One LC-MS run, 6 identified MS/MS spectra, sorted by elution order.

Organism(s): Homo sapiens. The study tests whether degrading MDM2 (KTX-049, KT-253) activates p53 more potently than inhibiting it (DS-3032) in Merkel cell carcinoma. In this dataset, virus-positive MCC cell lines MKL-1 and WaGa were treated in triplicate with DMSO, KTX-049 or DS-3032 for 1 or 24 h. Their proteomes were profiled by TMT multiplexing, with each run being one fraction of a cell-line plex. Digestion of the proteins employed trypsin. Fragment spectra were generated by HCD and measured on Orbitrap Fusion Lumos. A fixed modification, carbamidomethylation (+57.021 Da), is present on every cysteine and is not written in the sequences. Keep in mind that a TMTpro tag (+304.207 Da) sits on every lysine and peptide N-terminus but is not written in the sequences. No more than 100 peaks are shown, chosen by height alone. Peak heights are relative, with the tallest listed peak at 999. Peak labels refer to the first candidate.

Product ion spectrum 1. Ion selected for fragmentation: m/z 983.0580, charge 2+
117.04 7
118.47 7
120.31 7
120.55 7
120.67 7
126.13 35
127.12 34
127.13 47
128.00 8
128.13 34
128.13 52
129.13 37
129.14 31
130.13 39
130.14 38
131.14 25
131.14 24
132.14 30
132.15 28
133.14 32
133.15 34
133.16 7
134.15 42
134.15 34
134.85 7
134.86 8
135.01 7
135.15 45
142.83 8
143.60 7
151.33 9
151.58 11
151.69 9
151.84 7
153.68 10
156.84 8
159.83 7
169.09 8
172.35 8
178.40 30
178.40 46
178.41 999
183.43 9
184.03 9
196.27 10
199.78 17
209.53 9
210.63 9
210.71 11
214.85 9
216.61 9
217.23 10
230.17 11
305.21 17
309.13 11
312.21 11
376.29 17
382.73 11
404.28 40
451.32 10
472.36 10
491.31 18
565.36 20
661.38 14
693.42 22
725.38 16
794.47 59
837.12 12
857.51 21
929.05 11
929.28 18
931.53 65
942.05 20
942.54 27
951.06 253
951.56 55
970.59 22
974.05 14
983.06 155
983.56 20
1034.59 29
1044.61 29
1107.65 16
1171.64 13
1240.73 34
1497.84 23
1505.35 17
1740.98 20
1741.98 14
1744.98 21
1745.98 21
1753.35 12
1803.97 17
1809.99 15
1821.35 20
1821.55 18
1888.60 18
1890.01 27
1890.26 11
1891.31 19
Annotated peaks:
  451.32 y1 +K
  565.36 y2 +N
  693.42 y3 +Q
  794.47 y4 +T
  931.53 y5 +H
  1044.61 y6 +L
  1240.73 y8 +PV
  404.28 b1 +V
  491.31 b2 +S
  725.38 b4 +M[+15.9949]S
  1034.59 b7 +PVL
  1171.64 b8 +H
  1497.84 y11-CH4SO
  661.38 b4-CH4SO
  857.51 b6-CH4SO
  970.59 b7-CH4SO
  1107.65 b8-CH4SO
  376.29 a1
  951.06 precursor-CH4SO++
  974.05 precursor-H2O++
  983.06 precursor++
  305.21 cleaved tag
  126.13 reporter ion
  127.12 reporter ion
  127.13 reporter ion
  128.13 reporter ion
  128.13 reporter ion
  129.13 reporter ion
  129.14 reporter ion
  130.13 reporter ion
  130.14 reporter ion
  131.14 reporter ion
  131.14 reporter ion
  132.14 reporter ion
  132.15 reporter ion
  133.14 reporter ion
  133.15 reporter ion
  134.15 reporter ion
  134.15 reporter ion
  135.15 reporter ion
  951.56 precursor-CH4SO++ 13C
  983.56 precursor++ 13C
Best match: VSM[+15.9949]SPVLHTQNK
Reliability: 99%
Other possibilities: n/a
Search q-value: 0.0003
Precursor neutral mass: 1964.101 Da

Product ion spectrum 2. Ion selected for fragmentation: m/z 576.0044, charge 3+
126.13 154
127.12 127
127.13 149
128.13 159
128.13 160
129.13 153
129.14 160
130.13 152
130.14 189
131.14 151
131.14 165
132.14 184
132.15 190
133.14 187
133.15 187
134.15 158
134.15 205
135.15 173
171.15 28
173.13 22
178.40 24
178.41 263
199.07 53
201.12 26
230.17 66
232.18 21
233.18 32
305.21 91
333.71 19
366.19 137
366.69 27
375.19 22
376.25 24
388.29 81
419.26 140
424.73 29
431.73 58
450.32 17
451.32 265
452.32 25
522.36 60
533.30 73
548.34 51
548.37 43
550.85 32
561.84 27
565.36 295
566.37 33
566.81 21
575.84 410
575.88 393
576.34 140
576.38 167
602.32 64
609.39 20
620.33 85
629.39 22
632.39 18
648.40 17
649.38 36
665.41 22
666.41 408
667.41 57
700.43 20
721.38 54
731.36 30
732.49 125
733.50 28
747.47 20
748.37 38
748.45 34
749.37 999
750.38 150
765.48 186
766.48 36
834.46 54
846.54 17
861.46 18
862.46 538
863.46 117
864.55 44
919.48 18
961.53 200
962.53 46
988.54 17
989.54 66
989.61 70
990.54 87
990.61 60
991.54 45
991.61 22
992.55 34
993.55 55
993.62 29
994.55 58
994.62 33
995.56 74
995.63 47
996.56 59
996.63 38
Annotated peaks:
  451.32 y1 +K
  565.36 y2 +N
  666.41 y3 +T
  333.71 y3++
  765.48 y4 +V
  864.55 y5 +V
  419.26 b1 +N
  533.30 b3 +GG
  620.33 b4 +S
  749.37 b5 +E
  862.46 b6 +I
  961.53 b7 +V
  548.34 y2-NH3
  648.40 y3-H2O
  649.38 y3-NH3
  747.47 y4-H2O
  748.45 y4-NH3
  846.54 y5-H2O
  602.32 b4-H2O
  731.36 b5-H2O
  721.38 a5
  834.46 a6
  173.13 internal-VT-CO
  201.12 internal-VT
  305.21 cleaved tag
  126.13 reporter ion
  127.12 reporter ion
  127.13 reporter ion
  128.13 reporter ion
  128.13 reporter ion
  129.13 reporter ion
  129.14 reporter ion
  130.13 reporter ion
  130.14 reporter ion
  131.14 reporter ion
  131.14 reporter ion
  132.14 reporter ion
  132.15 reporter ion
  133.14 reporter ion
  133.15 reporter ion
  134.15 reporter ion
  134.15 reporter ion
  135.15 reporter ion
  452.32 y1 13C
  566.37 y2 13C
  667.41 y3 13C
  750.38 b5 13C
  766.48 y4 13C
  863.46 b6 13C
  962.53 b7 13C
Best match: NGGSEIVVTNK
Reliability: 99%
Other possibilities: n/a
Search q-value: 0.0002
Precursor neutral mass: 1724.991 Da

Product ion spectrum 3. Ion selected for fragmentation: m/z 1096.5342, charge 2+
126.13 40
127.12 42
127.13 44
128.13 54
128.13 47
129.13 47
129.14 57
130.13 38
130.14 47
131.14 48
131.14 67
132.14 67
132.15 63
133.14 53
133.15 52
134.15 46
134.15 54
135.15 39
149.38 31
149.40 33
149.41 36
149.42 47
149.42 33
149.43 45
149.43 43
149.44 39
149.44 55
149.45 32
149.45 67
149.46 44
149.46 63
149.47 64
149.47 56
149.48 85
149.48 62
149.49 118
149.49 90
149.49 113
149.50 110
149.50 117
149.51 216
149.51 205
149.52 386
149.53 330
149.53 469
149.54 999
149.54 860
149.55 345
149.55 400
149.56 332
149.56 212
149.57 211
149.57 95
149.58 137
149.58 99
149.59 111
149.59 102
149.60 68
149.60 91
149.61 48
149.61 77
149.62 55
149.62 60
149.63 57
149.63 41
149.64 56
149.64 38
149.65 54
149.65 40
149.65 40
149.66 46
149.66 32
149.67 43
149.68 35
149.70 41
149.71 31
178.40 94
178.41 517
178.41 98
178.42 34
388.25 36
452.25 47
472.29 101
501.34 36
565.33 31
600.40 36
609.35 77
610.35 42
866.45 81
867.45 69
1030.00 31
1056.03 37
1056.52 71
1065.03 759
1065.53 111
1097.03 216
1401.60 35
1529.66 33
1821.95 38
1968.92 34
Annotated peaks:
  472.29 y4
  609.35 y5 +H
  866.45 y7 +QE
  452.25 b1 +M[+15.9949]
  565.33 b2 +L
  501.34 b2-CH4SO
  600.40 b3-CH4SO
  126.13 reporter ion
  127.12 reporter ion
  127.13 reporter ion
  128.13 reporter ion
  128.13 reporter ion
  129.13 reporter ion
  129.14 reporter ion
  130.13 reporter ion
  130.14 reporter ion
  131.14 reporter ion
  131.14 reporter ion
  132.14 reporter ion
  132.15 reporter ion
  133.14 reporter ion
  133.15 reporter ion
  134.15 reporter ion
  134.15 reporter ion
  135.15 reporter ion
  610.35 y5 13C
  867.45 y7 13C
Best match: M[+15.9949]LVQCMQDQEHPSIR
Reliability: 90%
Other possibilities: n/a
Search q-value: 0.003
Precursor neutral mass: 2191.054 Da

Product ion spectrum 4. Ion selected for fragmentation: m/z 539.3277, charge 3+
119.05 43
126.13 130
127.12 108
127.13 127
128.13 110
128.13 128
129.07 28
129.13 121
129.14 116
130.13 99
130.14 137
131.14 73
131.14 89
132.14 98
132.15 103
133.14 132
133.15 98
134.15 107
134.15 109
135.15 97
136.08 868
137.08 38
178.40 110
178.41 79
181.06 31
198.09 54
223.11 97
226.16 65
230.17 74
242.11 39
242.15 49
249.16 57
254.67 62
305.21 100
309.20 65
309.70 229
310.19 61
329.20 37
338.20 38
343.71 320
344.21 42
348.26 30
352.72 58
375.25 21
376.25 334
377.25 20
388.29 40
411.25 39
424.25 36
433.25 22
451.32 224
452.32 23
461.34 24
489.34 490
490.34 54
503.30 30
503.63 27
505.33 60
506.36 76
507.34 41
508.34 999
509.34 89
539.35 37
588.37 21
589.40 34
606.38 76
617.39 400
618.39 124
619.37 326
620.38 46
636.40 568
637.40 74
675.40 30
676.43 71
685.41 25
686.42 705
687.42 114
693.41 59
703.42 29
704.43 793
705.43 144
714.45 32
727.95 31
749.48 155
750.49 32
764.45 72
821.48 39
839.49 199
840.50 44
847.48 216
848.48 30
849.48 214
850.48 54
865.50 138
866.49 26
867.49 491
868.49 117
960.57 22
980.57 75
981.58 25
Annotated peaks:
  451.32 y1 +K
  226.16 y1++
  508.34 y2 +G
  254.67 y2++
  636.40 y3 +Q
  749.48 y4 +I
  375.25 y4++
  376.25 b1 +A
  489.34 b2 +L
  617.39 b3 +Q
  704.43 b4 +S
  867.49 b5 +Y
  980.57 b6 +I
  618.39 y3-H2O
  619.37 y3-NH3
  310.19 y3-NH3++
  686.42 b4-H2O
  849.48 b5-H2O
  348.26 a1
  461.34 a2
  589.40 a3
  676.43 a4
  839.49 a5
  242.15 internal-LQ
  136.08 imm. Y
  305.21 cleaved tag
  126.13 reporter ion
  127.12 reporter ion
  127.13 reporter ion
  128.13 reporter ion
  128.13 reporter ion
  129.13 reporter ion
  129.14 reporter ion
  130.13 reporter ion
  130.14 reporter ion
  131.14 reporter ion
  131.14 reporter ion
  132.14 reporter ion
  132.15 reporter ion
  133.14 reporter ion
  133.15 reporter ion
  134.15 reporter ion
  134.15 reporter ion
  135.15 reporter ion
  137.08 imm. Y 13C
  377.25 b1 13C
  452.32 y1 13C
  490.34 b2 13C
  509.34 y2 13C
  620.38 y3-NH3 13C
  637.40 y3 13C
  687.42 b4-H2O 13C
  705.43 b4 13C
  750.49 y4 13C
  840.50 a5 13C
  850.48 b5-H2O 13C
  868.49 b5 13C
  981.58 b6 13C
Best match: ALQSYIQGK
Reliability: 99%
Other possibilities: n/a
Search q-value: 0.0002
Precursor neutral mass: 1614.961 Da

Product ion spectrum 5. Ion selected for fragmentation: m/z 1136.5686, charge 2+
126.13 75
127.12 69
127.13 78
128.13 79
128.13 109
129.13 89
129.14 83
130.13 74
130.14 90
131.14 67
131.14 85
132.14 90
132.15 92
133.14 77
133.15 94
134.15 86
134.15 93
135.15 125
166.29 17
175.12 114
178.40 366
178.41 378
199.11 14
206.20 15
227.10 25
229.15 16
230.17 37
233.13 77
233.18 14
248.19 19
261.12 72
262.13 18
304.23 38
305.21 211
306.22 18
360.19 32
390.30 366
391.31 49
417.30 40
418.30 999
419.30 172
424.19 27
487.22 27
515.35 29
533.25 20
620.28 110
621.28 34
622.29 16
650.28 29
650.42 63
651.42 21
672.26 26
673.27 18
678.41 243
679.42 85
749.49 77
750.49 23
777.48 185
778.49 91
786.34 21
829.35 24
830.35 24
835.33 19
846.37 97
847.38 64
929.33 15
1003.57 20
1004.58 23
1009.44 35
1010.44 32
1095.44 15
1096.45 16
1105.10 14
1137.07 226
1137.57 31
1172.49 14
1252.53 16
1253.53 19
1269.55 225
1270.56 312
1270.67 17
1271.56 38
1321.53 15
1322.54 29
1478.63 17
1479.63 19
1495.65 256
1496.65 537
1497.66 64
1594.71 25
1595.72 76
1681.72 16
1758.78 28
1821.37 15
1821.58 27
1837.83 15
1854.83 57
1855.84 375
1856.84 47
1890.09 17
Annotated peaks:
  175.12 y1 +R
  533.25 y4 +GWD
  620.28 y5 +S
  846.37 y7 +PE
  1009.44 y8 +Y
  1172.49 y9 +Y
  1269.55 y10 +P
  1495.65 y12 +PE
  1594.71 y13 +V
  1854.83 y15 +PY
  418.30 b1 +L
  515.35 b2 +P
  678.41 b3 +Y
  777.48 b4 +V
  1003.57 b6 +PE
  829.35 y7-NH3
  1252.53 y10-NH3
  1478.63 y12-NH3
  390.30 a1
  650.42 a3
  749.49 a4
  199.11 internal-PE-CO
  227.10 internal-PE
  233.13 internal-PY-CO
  261.12 internal-PY
  360.19 internal-PYV
  424.19 internal-PYY
  487.22 internal-PEPY
  650.28 internal-PEPYY
  672.26 internal-PESGWD
  305.21 cleaved tag
  126.13 reporter ion
  127.12 reporter ion
  127.13 reporter ion
  128.13 reporter ion
  128.13 reporter ion
  129.13 reporter ion
  129.14 reporter ion
  130.13 reporter ion
  130.14 reporter ion
  131.14 reporter ion
  131.14 reporter ion
  132.14 reporter ion
  132.15 reporter ion
  133.14 reporter ion
  133.15 reporter ion
  134.15 reporter ion
  134.15 reporter ion
  135.15 reporter ion
  262.13 internal-PY 13C
  306.22 cleaved tag 13C
  391.31 a1 13C
  419.30 b1 13C
  621.28 y5 13C
  622.29 y5 13C2
  651.42 a3 13C
  673.27 internal-PESGWD 13C
  679.42 b3 13C
  750.49 a4 13C
  778.49 b4 13C
  830.35 y7-NH3 13C
  847.38 y7 13C
  1004.58 b6 13C
  1010.44 y8 13C
  1253.53 y10-NH3 13C
  1270.56 y10 13C
  1271.56 y10 13C2
  1479.63 y12-NH3 13C
Best match: LPYVPEPYYPESGWDR
Reliability: 99%
Other possibilities: n/a
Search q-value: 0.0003
Precursor neutral mass: 2271.123 Da

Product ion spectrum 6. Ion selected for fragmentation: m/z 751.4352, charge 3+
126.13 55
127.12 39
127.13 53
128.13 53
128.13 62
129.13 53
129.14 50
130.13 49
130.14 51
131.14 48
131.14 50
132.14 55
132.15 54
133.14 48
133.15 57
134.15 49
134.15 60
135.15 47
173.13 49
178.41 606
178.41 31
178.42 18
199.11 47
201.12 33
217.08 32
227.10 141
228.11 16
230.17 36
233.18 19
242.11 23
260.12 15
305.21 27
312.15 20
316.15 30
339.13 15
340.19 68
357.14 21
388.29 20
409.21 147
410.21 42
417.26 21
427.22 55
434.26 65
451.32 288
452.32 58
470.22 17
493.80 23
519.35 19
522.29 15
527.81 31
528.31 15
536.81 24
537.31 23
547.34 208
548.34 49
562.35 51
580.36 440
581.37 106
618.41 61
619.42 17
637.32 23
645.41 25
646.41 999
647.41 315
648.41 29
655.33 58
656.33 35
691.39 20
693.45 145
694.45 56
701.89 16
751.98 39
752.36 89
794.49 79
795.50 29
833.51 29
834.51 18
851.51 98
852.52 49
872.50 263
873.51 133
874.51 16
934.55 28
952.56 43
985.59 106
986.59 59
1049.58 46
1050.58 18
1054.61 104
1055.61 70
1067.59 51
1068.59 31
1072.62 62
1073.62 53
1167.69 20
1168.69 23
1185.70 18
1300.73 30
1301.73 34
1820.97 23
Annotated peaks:
  451.32 y1 +K
  580.36 y2 +E
  693.45 y3 +L
  794.49 y4 +T
  851.51 y5 +G
  952.56 y6 +T
  1067.59 y7 +D
  434.26 b1 +E
  547.34 b2 +L
  646.41 b3 +V
  872.50 b5 +PE
  985.59 b6 +L
  1072.62 b7 +S
  1185.70 b8 +L
  1300.73 b9 +D
  562.35 y2-H2O
  833.51 y5-H2O
  417.26 y5-H2O++
  934.55 y6-H2O
  1049.58 y7-H2O
  1054.61 b7-H2O
  1167.69 b8-H2O
  519.35 a2
  618.41 a3
  173.13 internal-LS-CO
  199.11 internal-PE-CO
  201.12 internal-LS
  217.08 internal-DT
  227.10 internal-PE
  242.11 internal-TGT-H2O
  260.12 internal-TGT
  316.15 internal-SLD
  340.19 internal-PEL
  427.22 internal-PELS
  655.33 internal-PELSLD
  305.21 cleaved tag
  126.13 reporter ion
  127.12 reporter ion
  127.13 reporter ion
  128.13 reporter ion
  128.13 reporter ion
  129.13 reporter ion
  129.14 reporter ion
  130.13 reporter ion
  130.14 reporter ion
  131.14 reporter ion
  131.14 reporter ion
  132.14 reporter ion
  132.15 reporter ion
  133.14 reporter ion
  133.15 reporter ion
  134.15 reporter ion
  134.15 reporter ion
  135.15 reporter ion
  228.11 internal-PE 13C
  452.32 y1 13C
  548.34 b2 13C
  581.37 y2 13C
  619.42 a3 13C
  647.41 b3 13C
  648.41 b3 13C2
  656.33 internal-PELSLD 13C
  694.45 y3 13C
  795.50 y4 13C
  834.51 y5-H2O 13C
  852.52 y5 13C
  873.51 b5 13C
  874.51 b5 13C2
  986.59 b6 13C
  1050.58 y7-H2O 13C
  1055.61 b7-H2O 13C
  1068.59 y7 13C
  1073.62 b7 13C
  1168.69 b8-H2O 13C
  1301.73 b9 13C
Best match: ELVPELSLDTGTLEK
Reliability: 99%
Other possibilities: n/a
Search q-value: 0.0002
Precursor neutral mass: 2251.284 Da